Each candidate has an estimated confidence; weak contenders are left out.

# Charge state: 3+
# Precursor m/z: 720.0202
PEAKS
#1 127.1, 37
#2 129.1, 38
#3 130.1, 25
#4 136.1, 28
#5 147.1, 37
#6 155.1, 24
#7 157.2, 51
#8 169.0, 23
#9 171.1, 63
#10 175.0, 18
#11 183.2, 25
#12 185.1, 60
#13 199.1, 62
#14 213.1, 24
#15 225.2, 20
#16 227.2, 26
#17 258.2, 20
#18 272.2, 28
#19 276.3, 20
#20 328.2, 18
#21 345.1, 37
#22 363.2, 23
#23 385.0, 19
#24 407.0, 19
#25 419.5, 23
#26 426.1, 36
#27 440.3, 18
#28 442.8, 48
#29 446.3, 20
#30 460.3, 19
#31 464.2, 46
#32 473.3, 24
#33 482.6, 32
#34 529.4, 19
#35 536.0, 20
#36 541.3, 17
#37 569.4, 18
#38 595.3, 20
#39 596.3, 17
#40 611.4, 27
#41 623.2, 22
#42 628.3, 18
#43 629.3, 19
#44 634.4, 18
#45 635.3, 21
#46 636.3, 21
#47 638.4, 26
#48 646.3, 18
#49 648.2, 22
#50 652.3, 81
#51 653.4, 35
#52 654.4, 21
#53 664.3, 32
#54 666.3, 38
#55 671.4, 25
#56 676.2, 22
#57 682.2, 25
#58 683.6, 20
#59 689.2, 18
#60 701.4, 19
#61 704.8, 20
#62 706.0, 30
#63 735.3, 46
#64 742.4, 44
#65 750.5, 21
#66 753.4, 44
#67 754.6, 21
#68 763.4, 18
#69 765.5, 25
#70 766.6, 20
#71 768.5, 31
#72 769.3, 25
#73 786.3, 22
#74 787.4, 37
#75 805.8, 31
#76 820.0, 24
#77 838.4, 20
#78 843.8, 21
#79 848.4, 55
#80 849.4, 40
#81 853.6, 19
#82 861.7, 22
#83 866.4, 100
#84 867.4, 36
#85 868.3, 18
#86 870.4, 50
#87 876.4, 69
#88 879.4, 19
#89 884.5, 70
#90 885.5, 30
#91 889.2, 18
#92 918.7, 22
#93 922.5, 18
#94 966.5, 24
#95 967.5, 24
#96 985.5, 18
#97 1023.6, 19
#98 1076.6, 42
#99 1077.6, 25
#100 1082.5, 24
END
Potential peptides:
1. ALEQSHSLPLPTPSSTS[Phospho]PTK | 85%
2. ALEQSHSLPLPTPSST[Phospho]SPTK | 10%
Mods: phosphorylation on S17
Formula: C90H149N24O35P
Calculated mass: 2157.0355 Da
From protein: Guanine nucleotide exchange factor DBS (Mcf2l, Q64096)
Species: Mus musculus
Precursor neutral mass: 2157.039 Da
Stretches of unproven order: A1-L2, E3-H6, P9-L10, S14-S17, P18-T19
Fragment ions, assuming the first: y1 147.1; y3 345.1; y7 787.4; y8 884.5; y8++ 442.8; y9 985.5; y10 1082.5; b2 185.1; b6 666.3; b7 753.4; b8 866.4; b10 1076.6; y1-H2O 129.1; y3-NH3 328.2; y8-H3PO4 786.3; b7-H2O 735.3; b8-H2O 848.4; a2 157.2; a8 838.4; b7 iso1 754.6; b8 iso1 867.4; y8 iso1 885.5; b10 iso1 1077.6

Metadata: The material is from Mus musculus. What were the spectra measured on? Orbitrap Fusion Lumos. Expect fragment mass errors of up to 0.5 m/z.